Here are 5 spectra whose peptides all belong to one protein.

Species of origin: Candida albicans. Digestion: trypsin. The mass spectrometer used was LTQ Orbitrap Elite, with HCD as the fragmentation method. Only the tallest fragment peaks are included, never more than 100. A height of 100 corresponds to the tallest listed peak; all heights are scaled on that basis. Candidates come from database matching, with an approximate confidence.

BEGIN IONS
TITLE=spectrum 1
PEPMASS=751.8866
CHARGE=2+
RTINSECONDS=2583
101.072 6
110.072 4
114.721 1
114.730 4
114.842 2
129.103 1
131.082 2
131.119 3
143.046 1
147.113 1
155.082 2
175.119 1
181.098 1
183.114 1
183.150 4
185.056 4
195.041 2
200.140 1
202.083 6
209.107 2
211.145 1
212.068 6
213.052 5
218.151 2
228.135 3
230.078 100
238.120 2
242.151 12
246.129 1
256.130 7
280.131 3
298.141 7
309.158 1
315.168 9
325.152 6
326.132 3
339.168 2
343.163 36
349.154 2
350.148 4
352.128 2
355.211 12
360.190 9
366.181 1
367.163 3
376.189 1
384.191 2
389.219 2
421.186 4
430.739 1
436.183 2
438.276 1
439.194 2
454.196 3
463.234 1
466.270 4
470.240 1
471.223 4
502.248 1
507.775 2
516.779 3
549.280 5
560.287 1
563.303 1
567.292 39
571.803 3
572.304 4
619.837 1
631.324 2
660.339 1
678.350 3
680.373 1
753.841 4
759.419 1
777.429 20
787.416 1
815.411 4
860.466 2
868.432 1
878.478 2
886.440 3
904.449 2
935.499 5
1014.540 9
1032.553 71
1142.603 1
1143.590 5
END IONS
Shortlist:
1) DNLQPGTPIPDHAK	99%
Assignments: imm Q = 101.072, imm H = 110.072, y1-H2O = 129.103, y1 = 147.113, int. PG = 155.082, int. PI-CO = 183.150, y2-H2O = 200.140, a2 = 202.083, int. HA = 209.107, int. PI = 211.145, b2-H2O = 212.068, b2-NH3 = 213.052, y2 = 218.151, int. NL = 228.135, b2 = 230.078, int. PGT-H2O = 238.120, int. LQ = 242.151, int. PGT = 256.130, a3 = 315.168, b3-H2O = 325.152, b3-NH3 = 326.132, b3 = 343.163, int. PDH = 350.148, y3 = 355.211, int. QPGT = 384.191, y7^2 = 389.219, int. PDHA = 421.186, y8-H2O^2 = 430.739, b4-NH3 = 454.196, int. IPDH = 463.234, int. PGTPI = 466.270, y4 = 470.240, b4 = 471.223, y10-H2O^2 = 507.775, y10^2 = 516.779, y5-H2O = 549.280, int. PIPDH = 560.287, y5 = 567.292, y11-H2O^2 = 571.803, y11-H2O^2 iso1 = 572.304, int. PIPDHA = 631.324, y6 = 680.373, y7-H2O = 759.419, y7 = 777.429, y8-H2O = 860.466, y8 = 878.478, y9 = 935.499, y10-H2O = 1014.540, y10 = 1032.553, y11-H2O = 1142.603, y11-NH3 = 1143.590

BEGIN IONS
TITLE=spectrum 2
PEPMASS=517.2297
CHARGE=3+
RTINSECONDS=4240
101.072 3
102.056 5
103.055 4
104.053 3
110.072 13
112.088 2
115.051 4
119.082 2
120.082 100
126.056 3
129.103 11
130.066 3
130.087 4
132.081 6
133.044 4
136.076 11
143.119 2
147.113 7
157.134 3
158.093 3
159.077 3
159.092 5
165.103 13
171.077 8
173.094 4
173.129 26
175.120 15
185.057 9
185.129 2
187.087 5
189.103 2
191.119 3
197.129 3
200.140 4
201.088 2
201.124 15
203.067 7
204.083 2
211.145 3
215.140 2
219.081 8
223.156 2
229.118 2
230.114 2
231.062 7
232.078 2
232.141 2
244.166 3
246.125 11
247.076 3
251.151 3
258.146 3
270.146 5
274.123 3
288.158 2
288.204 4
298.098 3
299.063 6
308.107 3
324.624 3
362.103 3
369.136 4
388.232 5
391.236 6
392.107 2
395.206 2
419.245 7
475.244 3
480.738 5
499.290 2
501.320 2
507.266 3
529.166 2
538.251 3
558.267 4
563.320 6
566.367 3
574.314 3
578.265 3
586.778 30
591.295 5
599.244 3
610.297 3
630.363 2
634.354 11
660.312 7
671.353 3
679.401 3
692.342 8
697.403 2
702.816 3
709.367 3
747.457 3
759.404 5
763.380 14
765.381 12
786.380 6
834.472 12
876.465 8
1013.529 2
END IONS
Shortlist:
1) DDFPDRDDVNWR	99%
Assignments: imm R-NH3 = 112.088, imm F = 120.082, y1-NH3 = 158.093, imm W = 159.092, y1 = 175.120, a2 = 203.067, b2 = 231.062, y3 = 475.244, y7^2 = 480.738, y8^2 = 538.251, y4 = 574.314, y9-NH3^2 = 578.265, y9^2 = 586.778, int. PDRDD = 599.244, y10^2 = 660.312
Another precursor seems to contribute: FC(cam)AC(cam)HLATGDMLR [z=3] - y2 = 288.204, b2 = 308.107, y3 = 419.245, y5 = 591.295, y6 = 692.342, y7 = 763.380, y8 = 876.465, y9 = 1013.529

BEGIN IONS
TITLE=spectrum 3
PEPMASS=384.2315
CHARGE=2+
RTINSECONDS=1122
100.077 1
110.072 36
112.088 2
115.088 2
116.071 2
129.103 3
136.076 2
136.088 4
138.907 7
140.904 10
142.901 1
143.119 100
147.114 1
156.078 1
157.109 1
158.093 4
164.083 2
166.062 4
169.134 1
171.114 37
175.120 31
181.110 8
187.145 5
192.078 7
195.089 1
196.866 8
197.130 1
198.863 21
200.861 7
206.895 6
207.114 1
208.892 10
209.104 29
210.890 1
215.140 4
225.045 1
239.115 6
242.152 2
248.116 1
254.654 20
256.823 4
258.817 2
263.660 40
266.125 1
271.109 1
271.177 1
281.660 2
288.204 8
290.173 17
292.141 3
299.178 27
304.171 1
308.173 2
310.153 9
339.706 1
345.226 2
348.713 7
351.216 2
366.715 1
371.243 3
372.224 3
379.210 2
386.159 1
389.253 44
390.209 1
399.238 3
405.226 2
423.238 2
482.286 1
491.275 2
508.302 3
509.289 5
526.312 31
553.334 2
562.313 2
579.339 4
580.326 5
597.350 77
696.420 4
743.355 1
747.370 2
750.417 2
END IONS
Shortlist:
1) AVAHTIR	99%
Assignments: imm H = 110.072, imm R-NH3 = 112.088, a2 = 143.119, y1-H2O = 157.109, y1-NH3 = 158.093, b2 = 171.114, y1 = 175.120, int. AH-CO = 181.110, int. TI-CO = 187.145, int. TI-H2O = 197.130, int. AH = 209.104, int. TI = 215.140, int. HT = 239.115, b3 = 242.152, y4-H2O^2 = 254.654, y4^2 = 263.660, y2-NH3 = 271.177, y2 = 288.204, y5-H2O^2 = 290.173, int. AHT-H2O = 292.141, y5^2 = 299.178, int. VAH = 308.173, int. AHT = 310.153, y6-H2O^2 = 339.706, y6^2 = 348.713, a4 = 351.216, y3-H2O = 371.243, y3-NH3 = 372.224, b4 = 379.210, y3 = 389.253, int. AHTI = 423.238, y4-H2O = 508.302, y4-NH3 = 509.289, y4 = 526.312, y5-H2O = 579.339, y5-NH3 = 580.326, y5 = 597.350, y6 = 696.420

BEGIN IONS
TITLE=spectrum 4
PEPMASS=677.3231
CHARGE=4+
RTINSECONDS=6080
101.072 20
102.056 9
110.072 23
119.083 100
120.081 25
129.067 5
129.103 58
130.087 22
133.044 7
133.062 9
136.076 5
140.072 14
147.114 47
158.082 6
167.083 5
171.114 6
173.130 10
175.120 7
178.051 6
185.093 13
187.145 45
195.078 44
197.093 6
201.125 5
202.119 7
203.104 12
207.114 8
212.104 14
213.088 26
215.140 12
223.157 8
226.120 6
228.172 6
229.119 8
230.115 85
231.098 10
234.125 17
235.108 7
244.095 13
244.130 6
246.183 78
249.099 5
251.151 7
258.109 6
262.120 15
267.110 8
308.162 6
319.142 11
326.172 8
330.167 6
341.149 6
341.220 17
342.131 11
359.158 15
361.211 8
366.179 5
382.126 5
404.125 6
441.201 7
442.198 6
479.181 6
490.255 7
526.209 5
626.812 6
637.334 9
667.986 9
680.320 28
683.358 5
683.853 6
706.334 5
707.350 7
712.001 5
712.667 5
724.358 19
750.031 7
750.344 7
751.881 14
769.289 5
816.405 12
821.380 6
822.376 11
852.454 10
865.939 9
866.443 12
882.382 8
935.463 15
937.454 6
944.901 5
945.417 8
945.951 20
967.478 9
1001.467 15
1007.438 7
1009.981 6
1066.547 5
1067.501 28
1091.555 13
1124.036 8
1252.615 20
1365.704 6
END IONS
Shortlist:
1) TQETLDQC(cam)VEHIGEVDKSFEDVK	99%
Assignments: imm Q = 101.072, imm E = 102.056, imm H = 110.072, imm F = 120.081, y1-H2O = 129.103, y1-NH3 = 130.087, imm C(cam) = 133.044, y1 = 147.114, int. IG = 171.114, int. TL-CO = 187.145, int. LD-CO = 201.125, a2 = 202.119, int. ET-CO = 203.104, int. SF-CO = 207.114, b2-H2O = 212.104, b2-NH3 = 213.088, int. TL = 215.140, int. HI-CO = 223.157, y2-H2O = 228.172, int. LD = 229.119, b2 = 230.115, int. ET = 231.098, int. SF = 235.108, int. DQ = 244.095, int. DK = 244.130, y2 = 246.183, int. EH-H2O = 249.099, int. HI = 251.151, int. QE = 258.109, int. EH = 267.110, int. TLD = 330.167, b3-H2O = 341.149, b3-NH3 = 342.131, b3 = 359.158, y3 = 361.211, int. VEH = 366.179, int. DQC(cam) = 404.125, b4-H2O = 442.198, int. SFED = 479.181, y4 = 490.255, int. C(cam)VEH = 526.209, y11^2 = 626.812, y12^2 = 683.358, y18^3 = 712.001, y6 = 724.358, y13^2 = 751.881, y14^2 = 816.405, y7 = 852.454, y15^2 = 865.939, y15^2 iso1 = 866.443, y16-NH3^2 = 937.454, y16^2 = 945.951, y8 = 967.478, y17-NH3^2 = 1001.467, y17^2 = 1009.981, y9 = 1066.547, y18^2 = 1067.501, y19^2 = 1124.036, y11 = 1252.615, y12 = 1365.704
Another precursor seems to contribute: NFGVLDQFEQR [z=2] - y1 = 175.120, b2 = 262.120, b3 = 319.142, y5 = 707.350, y6 = 822.376, y7 = 935.463, y9 = 1091.555

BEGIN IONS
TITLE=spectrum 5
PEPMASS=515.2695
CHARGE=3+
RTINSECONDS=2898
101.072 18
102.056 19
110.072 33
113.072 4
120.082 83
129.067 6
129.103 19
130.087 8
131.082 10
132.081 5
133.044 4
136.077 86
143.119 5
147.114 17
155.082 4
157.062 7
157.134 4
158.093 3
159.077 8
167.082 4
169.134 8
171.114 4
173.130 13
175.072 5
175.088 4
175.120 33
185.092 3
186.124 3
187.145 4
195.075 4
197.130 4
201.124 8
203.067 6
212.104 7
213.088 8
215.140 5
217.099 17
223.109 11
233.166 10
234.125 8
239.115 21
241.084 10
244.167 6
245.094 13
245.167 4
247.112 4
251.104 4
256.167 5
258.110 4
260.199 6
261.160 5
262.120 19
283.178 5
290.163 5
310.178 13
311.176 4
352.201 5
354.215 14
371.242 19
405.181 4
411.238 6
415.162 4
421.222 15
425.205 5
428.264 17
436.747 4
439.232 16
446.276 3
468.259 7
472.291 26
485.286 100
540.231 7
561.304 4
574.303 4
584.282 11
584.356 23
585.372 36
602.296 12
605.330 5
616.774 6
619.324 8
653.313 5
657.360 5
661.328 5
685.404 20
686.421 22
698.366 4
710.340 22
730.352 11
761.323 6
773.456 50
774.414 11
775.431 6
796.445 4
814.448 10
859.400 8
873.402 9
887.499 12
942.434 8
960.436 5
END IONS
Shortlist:
1) HTLSYQETVGGPVR	99%
Assignments: imm Q = 101.072, imm E = 102.056, imm H = 110.072, imm Y = 136.077, int. GP = 155.082, y1-NH3 = 158.093, int. PV-CO = 169.134, int. LS-CO = 173.130, y1 = 175.120, y3^2 = 186.124, int. TL-CO = 187.145, int. PV = 197.130, int. LS = 201.124, int. GGP = 212.104, int. TL = 215.140, int. SY-CO = 223.109, b2 = 239.115, int. SY = 251.104, int. QE = 258.110, b3 = 352.201, y3-NH3 = 354.215, y3 = 371.242, y4-NH3 = 411.238, b4-H2O = 421.222, y4 = 428.264, b4 = 439.232, y5-NH3 = 468.259, y5 = 485.286, a5 = 574.303, b5-H2O = 584.282, y6 = 584.356, b5 = 602.296, y7 = 685.404, b6 = 730.352, y8 = 814.448, b7 = 859.400, b8-H2O = 942.434

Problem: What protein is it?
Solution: Succinate dehydrogenase [ubiquinone] flavoprotein subunit, mitochondrial (SDH12, Q5A1E8).

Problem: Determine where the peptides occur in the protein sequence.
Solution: AVAHTIR (460-466), DNLQPGTPIPDHAK (467-480), TQETLDQCVEHIGEVDKSFEDVK (522-544), DDFPDRDDVNWR (589-600), HTLSYQETVGGPVR (602-615).

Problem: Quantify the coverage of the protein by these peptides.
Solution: The peptides include 70 of the 641 residues of the protein (11%).